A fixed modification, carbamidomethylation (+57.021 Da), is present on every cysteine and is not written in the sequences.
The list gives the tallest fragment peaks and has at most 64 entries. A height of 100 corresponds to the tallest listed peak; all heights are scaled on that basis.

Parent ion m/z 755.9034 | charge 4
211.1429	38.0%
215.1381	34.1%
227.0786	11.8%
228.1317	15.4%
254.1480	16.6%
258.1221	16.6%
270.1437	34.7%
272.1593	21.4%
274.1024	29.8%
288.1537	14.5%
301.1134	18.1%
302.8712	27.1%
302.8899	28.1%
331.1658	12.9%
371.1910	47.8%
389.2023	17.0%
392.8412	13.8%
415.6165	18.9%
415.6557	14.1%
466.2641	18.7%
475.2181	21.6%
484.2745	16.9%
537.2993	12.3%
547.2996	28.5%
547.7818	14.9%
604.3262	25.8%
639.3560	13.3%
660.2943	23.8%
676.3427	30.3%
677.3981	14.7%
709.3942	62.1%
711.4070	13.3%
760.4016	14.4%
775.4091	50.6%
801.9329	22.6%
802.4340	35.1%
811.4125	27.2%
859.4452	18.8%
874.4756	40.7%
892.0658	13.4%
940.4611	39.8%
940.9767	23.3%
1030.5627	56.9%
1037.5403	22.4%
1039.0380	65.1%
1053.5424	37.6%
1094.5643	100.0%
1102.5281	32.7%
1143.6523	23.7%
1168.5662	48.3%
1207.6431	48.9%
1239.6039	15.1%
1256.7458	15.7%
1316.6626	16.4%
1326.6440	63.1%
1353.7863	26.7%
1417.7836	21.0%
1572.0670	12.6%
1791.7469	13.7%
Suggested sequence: SSITLAWGKPVYDGGAPIIGYVVEM(+15.99)RPK (99%)
PTMs: oxidation on M25; Chemical formula: C139H218N34O39S; Intensity explained: 62%; Bond coverage: 14 of 27; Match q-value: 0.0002; From protein: Titin (Ttn, A2ASS6); Species: Mus musculus; Order taken from the database: S1-I3, L5-K9, P10-V11, G14-A16, P17-I18, M25-K28
Fragment matches:
- y9, 1094.5643
- y19++, 1039.0380
- y12++, 709.3942
- y9-CH4SO, 1030.5627
- y6, 775.4091
- y10, 1207.6431
- b4-H2O, 371.1910
- y7, 874.4756
- internal-PI, 211.1429
- y15++ isotope, 802.4340
- b3-H2O, 270.1437
- internal-IT, 215.1381
- y5, 676.3427
- y4, 547.2996
- y12-CH4SO, 1353.7863
- y10++, 604.3262
- y10-CH4SO, 1143.6523
- y17++, 940.9767
- y15++, 801.9329
- y8, 1037.5403
- internal-PVYD, 475.2181
- y12, 1417.7836
- y16++, 859.4452
- internal-DGGA, 301.1134
- b4, 389.2023
- b5-H2O, 484.2745
- internal-AW, 258.1221
- y9++, 547.7818
- y12-CH4SO++, 677.3981
- b3, 288.1537
- y6-CH4SO, 711.4070

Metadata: Organism of origin: Mus musculus. Sample details: genotype: wild type; treatment: anti-MCCA antibody pull-down. The enzyme used for digestion was trypsin. MS/MS on Q Exactive, fragmentation by HCD.